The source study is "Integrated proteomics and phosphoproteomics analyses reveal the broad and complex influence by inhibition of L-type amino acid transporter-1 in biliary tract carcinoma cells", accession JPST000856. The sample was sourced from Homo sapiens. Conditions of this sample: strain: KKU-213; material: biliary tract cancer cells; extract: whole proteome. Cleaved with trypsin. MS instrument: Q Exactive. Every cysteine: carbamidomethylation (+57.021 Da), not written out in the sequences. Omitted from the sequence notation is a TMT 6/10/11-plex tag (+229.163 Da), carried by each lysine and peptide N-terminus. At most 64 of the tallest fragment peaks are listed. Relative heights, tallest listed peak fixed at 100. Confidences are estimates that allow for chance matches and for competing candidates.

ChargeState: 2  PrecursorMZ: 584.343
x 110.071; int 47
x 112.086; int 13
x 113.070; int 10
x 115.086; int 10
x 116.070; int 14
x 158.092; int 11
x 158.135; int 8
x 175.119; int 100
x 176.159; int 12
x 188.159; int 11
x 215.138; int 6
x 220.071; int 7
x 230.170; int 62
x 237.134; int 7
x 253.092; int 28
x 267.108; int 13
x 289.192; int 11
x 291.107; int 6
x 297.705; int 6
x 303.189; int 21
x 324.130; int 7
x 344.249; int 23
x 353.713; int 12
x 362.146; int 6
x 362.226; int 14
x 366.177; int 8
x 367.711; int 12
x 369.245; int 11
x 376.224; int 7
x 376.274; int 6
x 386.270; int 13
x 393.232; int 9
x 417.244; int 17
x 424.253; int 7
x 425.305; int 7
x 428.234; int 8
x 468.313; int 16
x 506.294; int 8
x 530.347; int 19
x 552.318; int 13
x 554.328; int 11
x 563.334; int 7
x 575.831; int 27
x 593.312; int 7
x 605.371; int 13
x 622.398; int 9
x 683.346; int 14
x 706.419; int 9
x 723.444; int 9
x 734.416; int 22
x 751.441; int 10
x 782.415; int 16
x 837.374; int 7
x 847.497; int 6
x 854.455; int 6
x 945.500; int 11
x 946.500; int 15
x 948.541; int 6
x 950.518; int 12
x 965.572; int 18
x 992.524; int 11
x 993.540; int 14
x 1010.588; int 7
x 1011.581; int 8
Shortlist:
- RVHELER | 95%
Elemental formula: C47[13C]4H87N16[15N]O14; Monoisotopic mass: 1166.6723 Da; Explained intensity: 49%; Bond coverage: 5 of 6; Protein's organism: Homo sapiens; Residues whose order the peaks leave open: L5-E6
Assignments:
* 175.119 = y1
* 417.244 = y3
* 683.346 = y5
* 782.415 = y6
* 386.270 = b1
* 622.398 = b3
* 751.441 = b4
* 376.224 = b4++
* 158.092 = y1-NH3
* 468.313 = b2-NH3
* 605.371 = b3-NH3
* 734.416 = b4-NH3
* 367.711 = b4-NH3++
* 847.497 = b5-NH3
* 424.253 = b5-NH3++
* 723.444 = a4
* 575.831 = precursor-NH3++
* 366.177 = int(VHE)
* 110.071 = imm H
* 112.086 = imm R-NH3
* 230.170 = tag ion